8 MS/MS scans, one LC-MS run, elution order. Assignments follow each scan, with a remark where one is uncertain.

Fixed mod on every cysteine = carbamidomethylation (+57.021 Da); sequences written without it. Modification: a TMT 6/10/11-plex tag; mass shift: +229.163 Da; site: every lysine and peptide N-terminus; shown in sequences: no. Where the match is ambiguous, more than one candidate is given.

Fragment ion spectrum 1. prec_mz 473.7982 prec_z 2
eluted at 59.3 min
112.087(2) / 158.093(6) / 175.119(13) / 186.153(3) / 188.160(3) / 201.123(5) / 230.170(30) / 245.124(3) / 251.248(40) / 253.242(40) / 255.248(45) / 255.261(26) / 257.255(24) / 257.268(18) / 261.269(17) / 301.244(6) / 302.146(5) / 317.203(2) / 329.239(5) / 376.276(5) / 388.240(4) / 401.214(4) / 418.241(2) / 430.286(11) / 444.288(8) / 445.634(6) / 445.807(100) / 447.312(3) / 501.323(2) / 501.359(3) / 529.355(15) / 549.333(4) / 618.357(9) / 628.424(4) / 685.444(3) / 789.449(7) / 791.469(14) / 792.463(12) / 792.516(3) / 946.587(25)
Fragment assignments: 175.119 is y1+, 418.241 is y4+, 618.357 is y6+, 329.239 is b1+, 430.286 is b2+, 529.355 is b3+, 628.424 is b4+, 685.444 is b5+, 158.093 is y1-NH3+, 245.124 is y2-NH3+, 302.146 is y3-NH3+, 401.214 is y4-NH3+, 301.244 is a1+, 501.359 is a3+, 946.587 is precursor+, 112.087 is imm. R-NH3, 230.170 is whole tag
ID: VTVVGSR (very likely, 90%)
Precursor mass error: +0.9 ppm
Bond coverage: 6 of 6

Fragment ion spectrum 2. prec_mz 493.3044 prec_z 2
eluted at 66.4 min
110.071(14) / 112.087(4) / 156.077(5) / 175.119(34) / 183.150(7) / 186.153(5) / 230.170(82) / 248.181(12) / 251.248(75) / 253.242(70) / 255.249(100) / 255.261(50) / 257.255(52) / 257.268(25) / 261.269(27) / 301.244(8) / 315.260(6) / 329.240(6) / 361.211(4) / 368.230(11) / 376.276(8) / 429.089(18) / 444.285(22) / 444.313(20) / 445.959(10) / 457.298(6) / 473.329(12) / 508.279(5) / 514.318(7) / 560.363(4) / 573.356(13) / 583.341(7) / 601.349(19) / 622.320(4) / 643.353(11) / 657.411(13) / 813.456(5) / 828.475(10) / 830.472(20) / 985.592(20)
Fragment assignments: 175.119 is y1+, 643.353 is y7+, 457.298 is b3+, 514.318 is b4+, 601.349 is b5+, 368.230 is y3-NH3+, 583.341 is b5-H2O+, 315.260 is a1+, 573.356 is a5+, 112.087 is imm. R-NH3, 230.170 is whole tag
ID: IGGGSPIR (very likely, 85%)
Precursor mass error: +2.4 ppm
Bond coverage: 5 of 7

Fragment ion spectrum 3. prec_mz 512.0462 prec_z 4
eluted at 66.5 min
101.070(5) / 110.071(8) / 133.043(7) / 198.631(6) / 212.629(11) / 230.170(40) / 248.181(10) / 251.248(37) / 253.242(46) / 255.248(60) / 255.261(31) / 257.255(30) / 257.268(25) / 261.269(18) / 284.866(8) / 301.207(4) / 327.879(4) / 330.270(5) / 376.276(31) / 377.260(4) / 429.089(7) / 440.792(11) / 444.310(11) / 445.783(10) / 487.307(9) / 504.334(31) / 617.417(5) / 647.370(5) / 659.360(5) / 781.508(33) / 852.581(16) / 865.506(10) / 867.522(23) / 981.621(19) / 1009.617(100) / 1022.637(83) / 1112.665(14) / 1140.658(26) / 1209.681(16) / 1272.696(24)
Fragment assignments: 376.276 is y1+, 504.334 is y2+, 617.417 is y3+, 212.629 is b2++, 781.508 is b3+, 440.792 is b4++, 1009.617 is b5+, 1140.658 is b6+, 487.307 is y2-NH3+, 981.621 is a5+, 1112.665 is a6+, 101.070 is imm. Q, 110.071 is imm. H, 133.043 is imm. C(cam), 230.170 is whole tag
ID: GHKVEMCQLQK (near certain, 99%)
Precursor mass error: +1.3 ppm
Bond coverage: 8 of 10

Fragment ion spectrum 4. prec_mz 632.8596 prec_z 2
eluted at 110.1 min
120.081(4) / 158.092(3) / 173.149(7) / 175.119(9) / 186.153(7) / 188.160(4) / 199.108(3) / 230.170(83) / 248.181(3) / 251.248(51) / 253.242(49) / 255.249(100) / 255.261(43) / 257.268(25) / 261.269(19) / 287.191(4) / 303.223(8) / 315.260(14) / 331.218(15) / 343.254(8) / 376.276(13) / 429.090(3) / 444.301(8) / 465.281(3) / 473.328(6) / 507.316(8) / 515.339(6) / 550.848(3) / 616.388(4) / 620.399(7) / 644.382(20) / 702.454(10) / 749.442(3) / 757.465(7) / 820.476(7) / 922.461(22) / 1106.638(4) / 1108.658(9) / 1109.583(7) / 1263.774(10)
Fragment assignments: 175.119 is y1+, 922.461 is y8+, 343.254 is b1+, 158.092 is y1-NH3+, 315.260 is a1+, 120.081 is imm. F, 230.170 is whole tag
ID: IPTVSFSER (long shot, 35%)
Probable co-eluting peptide: TIAEIMK, charge 2, m/z 632.39; its peaks: 376.276 is y1+, 444.301 is b2+, 507.316 is y2+, 515.339 is b3+, 620.399 is y3+, 644.382 is b4+, 749.442 is y4+, 757.465 is b5+, 820.476 is y5+

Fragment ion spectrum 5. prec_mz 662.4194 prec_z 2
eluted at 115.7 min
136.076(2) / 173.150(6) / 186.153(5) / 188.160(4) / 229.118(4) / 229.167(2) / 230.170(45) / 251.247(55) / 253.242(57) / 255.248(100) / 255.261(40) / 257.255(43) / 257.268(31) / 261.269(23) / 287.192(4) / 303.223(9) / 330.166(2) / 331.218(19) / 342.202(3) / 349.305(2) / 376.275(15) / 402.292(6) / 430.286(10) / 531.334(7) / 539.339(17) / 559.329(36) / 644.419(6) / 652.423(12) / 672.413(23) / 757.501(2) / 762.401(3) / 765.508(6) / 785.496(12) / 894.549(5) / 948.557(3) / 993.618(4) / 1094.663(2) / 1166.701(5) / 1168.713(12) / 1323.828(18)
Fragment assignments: 376.275 is y1+, 539.339 is y2+, 652.423 is y3+, 765.508 is y4+, 993.618 is y6+, 331.218 is b1+, 559.329 is b3+, 672.413 is b4+, 785.496 is b5+, 948.557 is b6+, 303.223 is a1+, 531.334 is a3+, 644.419 is a4+, 757.501 is a5+, 1323.828 is precursor+, 342.202 is EVI internal, 136.076 is imm. Y, 230.170 is whole tag
ID: TEVILYK (long shot, 25%); alternatively TEIVLYK (long shot, 5%)
Two adjacent residues could be the other way round.

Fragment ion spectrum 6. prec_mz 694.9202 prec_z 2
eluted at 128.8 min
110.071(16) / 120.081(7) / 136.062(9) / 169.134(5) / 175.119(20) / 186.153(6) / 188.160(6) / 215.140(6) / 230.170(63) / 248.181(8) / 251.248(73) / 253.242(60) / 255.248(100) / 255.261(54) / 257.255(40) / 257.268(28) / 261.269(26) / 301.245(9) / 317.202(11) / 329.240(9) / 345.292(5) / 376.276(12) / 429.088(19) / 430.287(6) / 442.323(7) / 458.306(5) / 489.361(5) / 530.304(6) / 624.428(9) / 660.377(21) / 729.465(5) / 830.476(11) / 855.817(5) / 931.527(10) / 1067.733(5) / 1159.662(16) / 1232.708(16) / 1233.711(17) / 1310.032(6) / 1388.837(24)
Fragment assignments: 175.119 is y1+, 458.306 is y4+, 729.465 is y7+, 317.202 is b1+, 430.287 is b2+, 660.377 is b4+, 830.476 is b6+, 931.527 is b7+, 1388.837 is precursor+, 230.170 is whole tag
ID: SLTEVATLVAR (very likely, 90%)
Precursor mass error: +1.5 ppm
Bond coverage: 6 of 10

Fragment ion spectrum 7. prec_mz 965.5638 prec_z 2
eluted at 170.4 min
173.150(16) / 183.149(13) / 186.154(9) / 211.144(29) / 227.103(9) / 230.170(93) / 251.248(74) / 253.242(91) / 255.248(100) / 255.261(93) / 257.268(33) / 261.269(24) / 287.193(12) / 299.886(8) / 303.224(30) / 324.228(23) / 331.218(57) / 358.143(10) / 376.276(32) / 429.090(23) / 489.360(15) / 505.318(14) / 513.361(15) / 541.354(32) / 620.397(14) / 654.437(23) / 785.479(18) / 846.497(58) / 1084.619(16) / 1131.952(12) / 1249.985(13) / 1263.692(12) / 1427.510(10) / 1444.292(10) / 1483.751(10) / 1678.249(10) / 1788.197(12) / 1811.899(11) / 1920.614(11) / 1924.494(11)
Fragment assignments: 376.276 is y1+, 489.360 is y2+, 620.397 is y3+, 846.497 is y5+, 331.218 is b1+, 541.354 is b3+, 654.437 is b4+, 785.479 is b5+, 1084.619 is b8+, 303.224 is a1+, 513.361 is a3+, 324.228 is PLL internal, 358.143 is PEM internal, 230.170 is whole tag
ID: TPLLMIADPEMIK (near certain, 98%)
Precursor mass error: +2.4 ppm
Bond coverage: 8 of 12

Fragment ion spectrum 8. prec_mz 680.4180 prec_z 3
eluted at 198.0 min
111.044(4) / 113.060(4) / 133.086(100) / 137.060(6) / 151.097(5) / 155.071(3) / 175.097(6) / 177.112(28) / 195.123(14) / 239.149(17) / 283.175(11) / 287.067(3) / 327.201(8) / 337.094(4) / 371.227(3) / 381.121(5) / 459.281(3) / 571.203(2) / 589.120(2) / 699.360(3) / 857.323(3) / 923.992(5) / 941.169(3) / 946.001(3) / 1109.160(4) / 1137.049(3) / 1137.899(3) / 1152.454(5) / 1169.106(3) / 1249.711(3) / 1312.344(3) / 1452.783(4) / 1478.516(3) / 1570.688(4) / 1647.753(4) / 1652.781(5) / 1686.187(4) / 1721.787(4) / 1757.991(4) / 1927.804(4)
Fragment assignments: none
ID: unassigned

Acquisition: The sample was obtained from Cyprinodon variegatus. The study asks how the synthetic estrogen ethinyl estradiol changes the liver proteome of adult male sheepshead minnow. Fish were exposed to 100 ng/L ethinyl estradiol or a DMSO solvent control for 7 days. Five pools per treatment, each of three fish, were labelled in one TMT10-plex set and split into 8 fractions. Conditions of this sample: run type: fraction series; material: liver; sex: male; TMT mix: 5 ethinyl estradiol 100 ng/L pools and 5 solvent control (DMSO) pools; time: 7 days exposure. Digestion was done with trypsin. Recorded on LTQ Orbitrap Elite.